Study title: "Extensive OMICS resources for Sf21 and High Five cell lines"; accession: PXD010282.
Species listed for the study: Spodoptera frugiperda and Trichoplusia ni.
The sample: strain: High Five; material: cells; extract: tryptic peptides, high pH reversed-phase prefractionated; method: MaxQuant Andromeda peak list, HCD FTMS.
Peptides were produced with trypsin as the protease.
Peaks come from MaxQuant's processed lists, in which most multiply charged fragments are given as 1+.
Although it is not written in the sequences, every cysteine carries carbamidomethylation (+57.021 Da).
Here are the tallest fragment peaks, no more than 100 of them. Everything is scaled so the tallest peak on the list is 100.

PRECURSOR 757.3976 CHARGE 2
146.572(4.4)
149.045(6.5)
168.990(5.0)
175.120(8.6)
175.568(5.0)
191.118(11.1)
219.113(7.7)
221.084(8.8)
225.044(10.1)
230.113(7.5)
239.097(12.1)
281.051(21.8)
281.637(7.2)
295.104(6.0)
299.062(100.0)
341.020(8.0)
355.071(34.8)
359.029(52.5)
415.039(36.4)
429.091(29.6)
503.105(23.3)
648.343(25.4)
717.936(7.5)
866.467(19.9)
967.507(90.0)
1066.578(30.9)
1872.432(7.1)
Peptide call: AFTQVTNLNNHVR
Estimated probability: 0.90
Theoretical neutral mass: 1512.7797 Da
Explained intensity: 33%
Bonds covered: 5 of 12
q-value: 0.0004
Measured neutral mass: 1512.781 Da
Identified fragments:
* 175.120 = y1
* 866.467 = y7
* 967.507 = y8
* 1066.578 = y9
* 219.113 = b2
* 648.343 = b6
* 191.118 = a2